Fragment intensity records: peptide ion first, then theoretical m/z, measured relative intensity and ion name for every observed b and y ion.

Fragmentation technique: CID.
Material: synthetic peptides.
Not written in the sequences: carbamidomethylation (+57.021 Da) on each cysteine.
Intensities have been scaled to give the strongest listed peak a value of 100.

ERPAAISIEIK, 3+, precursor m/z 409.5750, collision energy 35
  589.356   100 = y5
  525.278   57 = b5
  295.181   43 = y5^2+
  319.685   38 = b6^2+
  363.201   23 = b7^2+
  351.723   23 = y6^2+
  502.324   22 = y4
  638.362   16 = b6
  389.239   14 = y3
  702.440   6 = y6
  263.143   6 = b5^2+
  484.264   6 = b9^2+
  260.197   5 = y2
  251.665   3 = y4^2+
  454.241   3 = b4
  540.806   2 = b10^2+
  471.287   2 = y9^2+
  725.394   2 = b7
  419.743   2 = b8^2+
  383.204   1 = b3
  387.242   1 = y7^2+
  147.113   1 = y1
  286.151   1 = b2
  549.338   1 = y10^2+
  192.106   1 = b3^2+
  195.123   1 = y3^2+
  967.521   1 = b9
  773.477   1 = y7

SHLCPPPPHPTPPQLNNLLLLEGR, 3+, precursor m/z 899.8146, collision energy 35
  1100.615   100 = y20^2+
  738.930   47 = y13^2+
  1180.631   27 = y21^2+
  1237.173   25 = y22^2+
  1052.089   13 = y19^2+
  498.213   13 = b4
  837.981   11 = y15^2+
  1221.583   8 = b11
  1023.483   8 = b9
  338.182   7 = b3
  1476.853   7 = y13
  611.295   6 = b11^2+
  828.919   2 = b15^2+
  1674.954   2 = y15
  999.504   2 = b18^2+
  885.941   2 = b16^2+
  1154.689   2 = y10
  512.245   2 = b9^2+
  708.348   2 = b13^2+
  1112.588   2 = b20^2+
  1056.046   1 = b19^2+
  700.435   1 = y6
  587.351   1 = y5
  772.377   1 = b14^2+
  789.371   1 = b7
  789.454   1 = y14^2+
  1169.130   1 = b21^2+
  1379.801   1 = y12
  886.424   1 = b8
  474.267   1 = y4
  407.263   1 = y7^2+
  1041.605   1 = y9
  927.562   1 = y8
  595.266   1 = b5
  1282.748   1 = y11
  692.318   1 = b6
  942.962   1 = b17^2+
  690.404   1 = y12^2+
  813.519   1 = y7
  906.510   1 = y16^2+
  443.716   1 = b8^2+
  361.183   1 = y3
  1262.162   1 = b23^2+
  1577.901   1 = y14
  955.036   1 = y17^2+
  346.663   1 = b6^2+
  659.822   1 = b12^2+
  395.189   1 = b7^2+
  521.306   1 = y9^2+
  1120.536   1 = b10
  1656.832   1 = b15
  1415.689   1 = b13
  294.179   1 = y5^2+
  464.285   1 = y8^2+
  298.136   1 = b5^2+
  1998.001   1 = b18
  1812.013   1 = y16
  1318.636   1 = b12
  1909.065   1 = y17
  1543.747   1 = b14

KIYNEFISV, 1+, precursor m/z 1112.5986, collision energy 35
  908.488   100 = b7
  995.520   30 = b8
  795.404   22 = b6
  648.335   10 = b5
  519.293   2 = b4
  871.420   2 = y7
  405.250   2 = b3
  708.356   1 = y6
  984.504   1 = y8
  594.313   1 = y5
  465.271   1 = y4
  318.202   1 = y3

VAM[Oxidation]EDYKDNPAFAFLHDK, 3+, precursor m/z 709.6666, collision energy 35
  701.859   100 = y12^2+
  877.457   46 = y7
  730.388   26 = y6
  659.351   22 = y5
  1179.499   21 = b10
  590.253   18 = b10^2+
  625.772   18 = b11^2+
  840.904   17 = y14^2+
  699.306   16 = b12^2+
  933.430   16 = b16^2+
  523.277   16 = y9^2+
  783.391   16 = y13^2+
  1274.616   12 = y11
  637.812   11 = y11^2+
  562.218   9 = b5
  1082.446   9 = b9
  978.943   9 = y16^2+
  580.298   9 = y10^2+
  439.232   8 = y7^2+
  725.281   7 = b6
  512.283   7 = y4
  948.494   7 = y8
  399.199   7 = y3
  318.148   6 = b3
  330.179   6 = y5^2+
  734.824   6 = b13^2+
  808.359   6 = b14^2+
  447.191   5 = b4
  474.751   4 = y8^2+
  1045.547   4 = y9
  262.140   4 = y2
  1250.536   4 = b11
  968.403   3 = b8
  365.698   3 = y6^2+
  1159.589   3 = y10
  484.705   1 = b8^2+
  427.192   1 = b7^2+
  853.376   1 = b7

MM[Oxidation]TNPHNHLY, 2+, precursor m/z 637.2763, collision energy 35
  546.739   100 = b9^2+
  780.379   37 = y6
  490.197   24 = b8^2+
  995.469   23 = y8
  979.387   12 = b8
  279.083   10 = b2
  494.174   9 = b4
  571.756   7 = y9^2+
  728.285   7 = b6
  295.165   6 = y2
  894.422   6 = y7
  498.238   5 = y8^2+
  432.224   4 = y3
  842.328   4 = b7
  683.326   4 = y5
  380.131   3 = b3
  591.227   2 = b5
  390.693   2 = y6^2+
  447.714   1 = y7^2+
  182.081   1 = y1
  1092.471   1 = b9
  1142.505   1 = y9
  342.167   1 = y5^2+

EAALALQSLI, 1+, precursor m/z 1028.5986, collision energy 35
  897.504   100 = b9
  784.420   41 = b8
  697.388   22 = b7
  569.329   14 = b6
  456.245   6 = b5
  573.361   5 = y5
  460.277   3 = y4
  757.482   3 = y7
  644.398   3 = y6
  828.519   3 = y8
  385.208   2 = b4
  899.556   1 = y9